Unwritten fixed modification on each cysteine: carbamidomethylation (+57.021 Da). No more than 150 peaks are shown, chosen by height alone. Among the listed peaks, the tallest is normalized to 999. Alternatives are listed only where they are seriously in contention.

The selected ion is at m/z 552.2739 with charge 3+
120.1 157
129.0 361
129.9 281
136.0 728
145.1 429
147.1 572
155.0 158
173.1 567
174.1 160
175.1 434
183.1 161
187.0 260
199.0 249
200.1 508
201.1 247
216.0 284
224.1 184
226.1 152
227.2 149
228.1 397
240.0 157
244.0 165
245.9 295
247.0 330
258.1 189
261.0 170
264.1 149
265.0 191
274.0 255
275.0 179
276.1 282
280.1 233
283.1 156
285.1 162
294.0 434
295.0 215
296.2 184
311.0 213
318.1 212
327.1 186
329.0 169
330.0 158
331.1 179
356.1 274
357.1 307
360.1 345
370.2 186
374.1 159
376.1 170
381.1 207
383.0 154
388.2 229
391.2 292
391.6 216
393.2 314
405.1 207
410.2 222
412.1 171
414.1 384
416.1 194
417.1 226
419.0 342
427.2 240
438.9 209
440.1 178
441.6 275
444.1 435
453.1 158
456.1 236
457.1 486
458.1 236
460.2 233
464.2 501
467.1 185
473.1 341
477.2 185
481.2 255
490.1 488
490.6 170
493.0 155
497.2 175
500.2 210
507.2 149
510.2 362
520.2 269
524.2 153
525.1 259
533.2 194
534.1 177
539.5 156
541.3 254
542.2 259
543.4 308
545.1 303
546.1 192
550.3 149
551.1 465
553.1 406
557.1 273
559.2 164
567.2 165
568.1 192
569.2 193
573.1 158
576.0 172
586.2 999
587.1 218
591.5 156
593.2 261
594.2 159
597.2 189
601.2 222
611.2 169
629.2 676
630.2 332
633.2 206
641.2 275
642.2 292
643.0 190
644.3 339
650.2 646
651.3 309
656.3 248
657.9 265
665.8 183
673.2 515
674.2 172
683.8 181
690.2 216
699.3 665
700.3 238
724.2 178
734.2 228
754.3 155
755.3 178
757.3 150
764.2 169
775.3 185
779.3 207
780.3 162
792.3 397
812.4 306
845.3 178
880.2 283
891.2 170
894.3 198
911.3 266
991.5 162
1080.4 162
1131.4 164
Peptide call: SINEIFATEGEAAFR
Probability: 90%
PTMs: none | Calculated mass: 1653.7999 Da | Precursor error: +0.0 ppm | Matched intensity: 13% | Bonds covered: 9 of 14 | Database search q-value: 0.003 | Protein's organism: Trichodesmium erythraeum
Fragment ions:
| m/z | ion |
|---|---|
| 175.1 | y1 |
| 393.2 | y3 |
| 464.2 | y4 |
| 593.2 | y5 |
| 650.2 | y6 |
| 779.3 | y7 |
| 880.2 | y8 |
| 444.1 | b4 |
| 557.1 | b5 |
| 775.3 | b7 |
| 388.2 | b7++ |
| 438.9 | b8++ |
| 173.1 | a2 |
| 120.1 | F immonium |
| 651.3 | y6 iso1 |

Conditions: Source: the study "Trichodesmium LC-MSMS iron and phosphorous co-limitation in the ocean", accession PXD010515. Sample from Trichodesmium erythraeum IMS101. Proteins extracted, embedded in polyacrylamide tube gel, reduced, alkylated, trypsin digested, peptides extracted; label-free LC-MS/MS on Orbitrap Fusion. The sample: strain: IMS101. Protein cleavage by trypsin. These spectra were measured on Orbitrap Fusion. MS2 resolution: low (0.5 m/z tolerance).